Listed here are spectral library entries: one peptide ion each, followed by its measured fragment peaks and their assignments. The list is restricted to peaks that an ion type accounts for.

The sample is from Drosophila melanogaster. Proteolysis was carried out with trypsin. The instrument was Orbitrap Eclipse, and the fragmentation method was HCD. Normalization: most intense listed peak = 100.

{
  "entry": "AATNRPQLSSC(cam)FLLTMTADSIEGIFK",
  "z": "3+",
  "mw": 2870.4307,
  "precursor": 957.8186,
  "ms2": [[1559.791, 28, "b14"], [1447.717, 68, "b13+i"], [1446.710, 40, "b13"], [1426.730, 37, "y13+i"], [1425.715, 26, "y13"], [1333.628, 63, "b12"], [1312.643, 69, "y12"], [1211.595, 44, "y11"], [1187.558, 28, "b11+i"], [1186.557, 26, "b11"], [1080.555, 100, "y10"], [979.505, 60, "y9"], [908.470, 43, "y8"], [852.469, 31, "b8"], [793.445, 35, "y7"], [706.415, 19, "y6"], [667.318, 37, "b12²⁺"], [593.329, 42, "y5"], [464.286, 33, "y4"], [339.201, 17, "internal PQL"], [294.181, 47, "y2"], [226.118, 14, "b3-H2O"], [215.138, 23, "internal LT"]]
}
Match confidence: secure, 99%